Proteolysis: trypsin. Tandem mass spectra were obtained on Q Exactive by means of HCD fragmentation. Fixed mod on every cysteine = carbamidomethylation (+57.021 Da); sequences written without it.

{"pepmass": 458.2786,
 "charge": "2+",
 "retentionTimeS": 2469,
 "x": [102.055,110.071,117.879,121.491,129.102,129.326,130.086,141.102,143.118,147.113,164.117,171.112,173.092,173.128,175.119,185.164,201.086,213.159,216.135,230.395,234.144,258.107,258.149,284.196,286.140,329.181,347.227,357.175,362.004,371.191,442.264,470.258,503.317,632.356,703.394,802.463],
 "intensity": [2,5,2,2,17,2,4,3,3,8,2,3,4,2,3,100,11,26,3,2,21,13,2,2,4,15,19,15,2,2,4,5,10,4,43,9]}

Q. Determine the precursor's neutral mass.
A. Mass (neutral) 914.543 Da, computed as (m/z − 1.00728) × 2.

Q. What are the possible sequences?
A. {"LVAEGVISK": 0.99}

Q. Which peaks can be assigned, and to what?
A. 102.055 (imm E), 129.102 (y1-18), 130.086 (y1-17), 143.118 (int VA-28), 147.113 (y1), 171.112 (int VA), 173.092 (int AE-28), 185.164 (a2), 201.086 (int AE), 213.159 (b2), 216.135 (y2-18), 234.144 (y2), 258.107 (int AEG), 284.196 (b3), 286.140 (int EGV), 347.227 (y3), 357.175 (int VAEG), 442.264 (a5), 470.258 (b5), 503.317 (y5), 632.356 (y6), 703.394 (y7), 802.463 (y8)